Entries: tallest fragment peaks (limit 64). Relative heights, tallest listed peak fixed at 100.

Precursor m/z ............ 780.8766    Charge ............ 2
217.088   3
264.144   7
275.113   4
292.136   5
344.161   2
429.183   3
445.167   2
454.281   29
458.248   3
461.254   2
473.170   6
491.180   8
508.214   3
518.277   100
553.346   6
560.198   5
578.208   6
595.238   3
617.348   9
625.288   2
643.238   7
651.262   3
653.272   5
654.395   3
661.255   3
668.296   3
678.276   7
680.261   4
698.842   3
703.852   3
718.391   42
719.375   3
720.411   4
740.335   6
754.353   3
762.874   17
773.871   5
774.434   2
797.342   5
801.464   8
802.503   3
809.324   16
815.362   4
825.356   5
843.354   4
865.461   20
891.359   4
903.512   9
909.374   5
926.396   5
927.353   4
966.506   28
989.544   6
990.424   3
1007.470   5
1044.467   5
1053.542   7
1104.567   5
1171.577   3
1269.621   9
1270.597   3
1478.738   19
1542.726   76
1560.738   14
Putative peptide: QYTDSTFTVPVM[Oxidation]R (prob. 0.99)
Mods: oxidation on M12
Chemical formula: C68H105N17O23S
Calculated monoisotopic mass: 1559.7290 Da
Measured neutral mass: 1559.739 Da
Stretches of unproven order: Q1-Y2, T3-D4, P10-R13
Peaks accounted for:
217.088   3 ?
264.144   7 ?
275.113   4 ?
292.136   5 ?
344.161   2 ?
429.183   3 ?
445.167   2 ?
454.281   29 y4-CH4SO+
458.248   3 ?
461.254   2 ?
473.170   6 ?
491.180   8 b4-NH3+
508.214   3 b4+
518.277   100 y4+
553.346   6 y5-CH4SO+
560.198   5 ?
578.208   6 b5-NH3+
595.238   3 b5+
617.348   9 y5+
625.288   2 ?
643.238   7 ?
651.262   3 ?
653.272   5 ?
654.395   3 y6-CH4SO+
661.255   3 ?
668.296   3 ?
678.276   7 b6-H2O+
680.261   4 ?
698.842   3 ?
703.852   3 ?
718.391   42 y6+
719.375   3 ?
720.411   4 ?
740.335   6 ?
754.353   3 ?
762.874   17 ?
773.871   5 ?
774.434   2 ?
797.342   5 ?
801.464   8 y7-CH4SO+
802.503   3 ?
809.324   16 ?
815.362   4 a7+
825.356   5 b7-H2O+
843.354   4 b7+
865.461   20 y7+
891.359   4 ?
903.512   9 ?
909.374   5 ?
926.396   5 b8-H2O+
927.353   4 ?
966.506   28 y8+
989.544   6 y9-CH4SO+
990.424   3 ?
1007.470   5 ?
1044.467   5 ?
1053.542   7 y9+
1104.567   5 y10-CH4SO+
1171.577   3 ?
1269.621   9 y11+
1270.597   3 ?
1478.738   19 ?
1542.726   76 ?
1560.738   14 p+

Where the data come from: The digestion used trypsin.